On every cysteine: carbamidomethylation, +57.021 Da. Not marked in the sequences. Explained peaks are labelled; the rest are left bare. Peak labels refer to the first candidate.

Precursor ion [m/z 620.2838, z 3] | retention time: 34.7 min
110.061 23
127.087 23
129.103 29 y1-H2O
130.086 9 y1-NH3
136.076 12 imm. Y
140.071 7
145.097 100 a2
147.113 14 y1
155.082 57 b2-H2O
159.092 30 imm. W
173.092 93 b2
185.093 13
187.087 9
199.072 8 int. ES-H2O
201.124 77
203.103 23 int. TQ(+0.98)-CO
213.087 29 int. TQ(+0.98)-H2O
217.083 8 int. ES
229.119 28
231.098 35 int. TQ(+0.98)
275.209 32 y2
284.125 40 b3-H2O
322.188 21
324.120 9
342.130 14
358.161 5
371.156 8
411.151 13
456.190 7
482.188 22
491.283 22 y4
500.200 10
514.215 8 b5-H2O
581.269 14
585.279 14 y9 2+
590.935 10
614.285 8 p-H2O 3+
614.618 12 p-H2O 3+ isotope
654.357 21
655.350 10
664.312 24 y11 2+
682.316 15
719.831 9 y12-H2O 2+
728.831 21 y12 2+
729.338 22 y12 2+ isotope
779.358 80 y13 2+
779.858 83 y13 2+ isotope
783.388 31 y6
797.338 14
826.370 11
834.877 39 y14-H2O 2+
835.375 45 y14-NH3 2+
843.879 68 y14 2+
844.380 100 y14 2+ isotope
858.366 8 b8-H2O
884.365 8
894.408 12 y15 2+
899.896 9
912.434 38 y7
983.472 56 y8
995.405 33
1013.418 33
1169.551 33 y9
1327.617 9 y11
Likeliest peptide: ATQ(+0.98)TESAWAEEYSEKK, 0.99
Chemical formula: C80H119N19O32
Theoretical neutral mass: 1857.8269 Da
Mass error: +1.5 ppm
Explained intensity: 73%
Protein match: Protein FAM117B (FAM117B, Q6P1L5)
Position in protein: 249-264
Organism: Homo sapiens
Measured neutral mass: 1857.830 Da

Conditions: The analysed material came from Homo sapiens. The peptides result from digestion with trypsin. Dissociation method: HCD.